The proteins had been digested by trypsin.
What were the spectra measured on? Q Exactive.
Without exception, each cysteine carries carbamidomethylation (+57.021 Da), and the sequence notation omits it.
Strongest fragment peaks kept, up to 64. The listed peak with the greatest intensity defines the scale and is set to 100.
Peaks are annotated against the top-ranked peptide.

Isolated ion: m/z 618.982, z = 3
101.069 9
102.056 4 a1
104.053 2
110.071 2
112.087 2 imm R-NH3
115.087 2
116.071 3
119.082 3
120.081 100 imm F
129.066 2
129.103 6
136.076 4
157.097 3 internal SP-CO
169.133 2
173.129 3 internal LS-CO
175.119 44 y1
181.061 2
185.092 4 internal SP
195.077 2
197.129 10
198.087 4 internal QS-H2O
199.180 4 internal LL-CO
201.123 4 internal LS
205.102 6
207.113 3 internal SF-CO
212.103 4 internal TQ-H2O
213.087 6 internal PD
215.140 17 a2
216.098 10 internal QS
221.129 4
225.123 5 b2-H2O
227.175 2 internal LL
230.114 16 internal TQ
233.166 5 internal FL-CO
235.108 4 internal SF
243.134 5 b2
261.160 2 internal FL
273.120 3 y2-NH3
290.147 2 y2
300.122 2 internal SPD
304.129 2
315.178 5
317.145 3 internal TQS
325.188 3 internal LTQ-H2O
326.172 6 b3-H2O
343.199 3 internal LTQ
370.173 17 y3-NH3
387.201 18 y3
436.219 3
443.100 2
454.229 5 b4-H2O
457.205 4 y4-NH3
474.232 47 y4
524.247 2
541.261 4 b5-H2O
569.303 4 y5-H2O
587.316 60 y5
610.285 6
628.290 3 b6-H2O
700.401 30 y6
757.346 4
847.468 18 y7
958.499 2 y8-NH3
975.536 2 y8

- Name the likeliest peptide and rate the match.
  1) ELTQSSFSQFLLSPDR	almost certain, 99%

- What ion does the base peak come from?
  The peak at m/z 120.081 is the ion imm F, which here means the immonium ion of phenylalanine.

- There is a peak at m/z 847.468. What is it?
  m/z 847.468 is labelled y7, which refers to the last 7 residues (FLLSPDR), charge 1+.

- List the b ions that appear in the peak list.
  b2.

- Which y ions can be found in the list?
  y1, y2, y3, y4, y5, y6, y7 and y8.